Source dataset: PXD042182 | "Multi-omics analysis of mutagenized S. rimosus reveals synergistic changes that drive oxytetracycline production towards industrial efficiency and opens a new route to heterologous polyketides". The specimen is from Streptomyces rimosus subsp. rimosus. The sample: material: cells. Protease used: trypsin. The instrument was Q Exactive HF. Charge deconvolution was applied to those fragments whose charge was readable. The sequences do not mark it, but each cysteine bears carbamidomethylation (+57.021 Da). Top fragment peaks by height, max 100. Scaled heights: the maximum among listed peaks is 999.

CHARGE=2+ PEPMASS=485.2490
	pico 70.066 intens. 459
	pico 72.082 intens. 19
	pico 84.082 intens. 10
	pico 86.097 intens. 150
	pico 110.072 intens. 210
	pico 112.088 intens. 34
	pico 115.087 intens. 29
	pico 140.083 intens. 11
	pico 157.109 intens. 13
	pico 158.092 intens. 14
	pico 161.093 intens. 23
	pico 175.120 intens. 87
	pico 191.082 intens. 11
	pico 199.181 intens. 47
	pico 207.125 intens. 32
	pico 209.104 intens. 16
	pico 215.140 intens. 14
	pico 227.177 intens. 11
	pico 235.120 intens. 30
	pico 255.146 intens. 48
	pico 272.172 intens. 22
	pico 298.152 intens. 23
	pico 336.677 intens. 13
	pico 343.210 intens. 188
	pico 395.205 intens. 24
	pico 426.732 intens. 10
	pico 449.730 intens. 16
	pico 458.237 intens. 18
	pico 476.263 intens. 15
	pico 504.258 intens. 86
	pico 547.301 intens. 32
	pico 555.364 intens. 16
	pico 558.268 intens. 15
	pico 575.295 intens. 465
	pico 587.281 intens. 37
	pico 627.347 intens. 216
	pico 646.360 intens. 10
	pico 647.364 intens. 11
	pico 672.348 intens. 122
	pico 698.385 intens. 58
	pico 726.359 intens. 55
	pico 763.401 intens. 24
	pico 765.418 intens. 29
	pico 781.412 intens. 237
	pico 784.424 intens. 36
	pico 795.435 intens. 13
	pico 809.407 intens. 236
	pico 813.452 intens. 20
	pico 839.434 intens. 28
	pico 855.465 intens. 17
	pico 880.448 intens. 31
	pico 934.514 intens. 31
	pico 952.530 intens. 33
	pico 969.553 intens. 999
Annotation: y2 = 161.09 | y3 = 298.15 | y4 = 395.21 | b4 = 504.26 | b5 = 575.30 | b6 = 672.35 | b6++ = 336.68 | b7 = 809.41 | b8 = 880.45 | b5-NH3 = 558.27 | a4 = 476.26 | a5 = 547.30 | a7 = 781.41 | imm P = 70.07 | imm H = 110.07 | imm R-NH3 = 112.09
Top hit: RFAEAPHAA
Confidence: very strong
PTMs: none
Calculated monoisotopic mass: 968.4828 Da
Matched intensity: 45%
Bonds covered: 5 of 8
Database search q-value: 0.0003
Protein: Polyketide cyclase (SRIMR7_02440, A0ABY3YTB5)
Location: 309-317
Organism: Streptomyces rimosus
Precursor neutral mass: 968.483 Da
Order not fixed by the main ion series: R1-E4